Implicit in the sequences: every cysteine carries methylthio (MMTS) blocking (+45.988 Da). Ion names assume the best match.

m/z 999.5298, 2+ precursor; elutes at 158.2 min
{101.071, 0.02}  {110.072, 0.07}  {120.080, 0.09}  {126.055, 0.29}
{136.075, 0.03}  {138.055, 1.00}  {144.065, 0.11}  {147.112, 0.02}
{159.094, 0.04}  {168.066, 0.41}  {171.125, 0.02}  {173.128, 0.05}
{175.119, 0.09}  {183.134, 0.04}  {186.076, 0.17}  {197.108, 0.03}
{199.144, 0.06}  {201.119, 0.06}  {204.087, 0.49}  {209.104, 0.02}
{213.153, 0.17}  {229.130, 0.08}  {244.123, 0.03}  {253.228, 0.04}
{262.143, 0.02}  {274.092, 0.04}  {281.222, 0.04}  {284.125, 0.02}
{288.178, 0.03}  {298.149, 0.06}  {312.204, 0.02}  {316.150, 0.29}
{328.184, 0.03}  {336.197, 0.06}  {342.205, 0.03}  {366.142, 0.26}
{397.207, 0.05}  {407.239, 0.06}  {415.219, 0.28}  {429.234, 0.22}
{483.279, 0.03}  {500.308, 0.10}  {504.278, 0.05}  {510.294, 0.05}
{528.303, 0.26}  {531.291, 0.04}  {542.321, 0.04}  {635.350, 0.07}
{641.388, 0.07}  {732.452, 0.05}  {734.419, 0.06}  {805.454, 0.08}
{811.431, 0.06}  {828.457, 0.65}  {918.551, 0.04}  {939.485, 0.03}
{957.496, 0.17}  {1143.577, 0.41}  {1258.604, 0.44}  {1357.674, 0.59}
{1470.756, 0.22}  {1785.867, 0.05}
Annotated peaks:
ion	m/z
y1	175.12
ISD internal	316.15
IVD internal	328.18
DLI internal	342.21
b4-H2O	397.21
b4	415.22
ISDL internal	429.23
a5	500.31
b5-H2O	510.29
b5	528.30
y4	531.29
b6	641.39
y7-NH3	811.43
y7	828.46
y8-H2O	939.49
y8	957.50
y9	1143.58
y10	1258.60
y11	1357.67
y12	1470.76
Best hit: VISDLIVDWEPSIENLR
Posterior probability: 99%
PTMs: none; Elemental formula: C90H144N22O29; Precursor mass error: -1.0 ppm; Bonds covered: 9 of 16; Stretches of unproven order: V1-D4, P11-I13, E14-L16

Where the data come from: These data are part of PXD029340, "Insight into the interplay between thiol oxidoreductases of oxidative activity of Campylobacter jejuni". Organism(s): Campylobacter jejuni subsp. jejuni 81116. The study characterises the oxidative Dsb disulfide-bond system of Campylobacter jejuni, combining structural and biochemical work on two monomeric DsbA proteins. Comparative proteomics of periplasmic extracts compared wild-type cells with a double mutant lacking DsbA1 and C8J_1298, with three biological replicates each, to identify Dsb substrates. Periplasmic extracts (TSE osmotic shock), TCA precipitation, TCEP reduction, MMTS blocking, trypsin digestion, Oasis SPE; nanoAcquity UPLC BEH C18 (160 min ACN gradient) coupled to Q Exactive; pooled samples also measured in three m/z ranges. Sample conditions: strain: 81116; genome: CP000814; material: cells; extract: periplasmic proteins (osmotic shock, TCA precipitation); medium: BHI with 5% fetal bovine serum; time: 16-18 h; setting: microaerobic, 37 °C. Digested with trypsin. The mass spectrometer was Q Exactive.